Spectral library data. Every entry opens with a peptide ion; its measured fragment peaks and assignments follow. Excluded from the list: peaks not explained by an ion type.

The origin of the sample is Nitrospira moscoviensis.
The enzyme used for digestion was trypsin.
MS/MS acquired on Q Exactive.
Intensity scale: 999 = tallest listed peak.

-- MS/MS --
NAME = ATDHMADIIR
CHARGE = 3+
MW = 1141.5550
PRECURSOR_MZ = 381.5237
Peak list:
86.097 | 999 (L/I immonium)
88.040 | 99 (D immonium)
104.053 | 104 (M immonium)
110.071 | 429 (H immonium)
158.092 | 93 (y1-NH3)
173.091 | 92 (b2)
175.118 | 426 (y1)
288.203 | 118 (y2)
354.136 | 90 (int TDH)
401.282 | 89 (y3)
428.229 | 76 (y7^2+)
485.738 | 99 (y8^2+)
516.312 | 115 (y4)
587.346 | 154 (y5)
718.381 | 141 (y6)
Match probability: 99%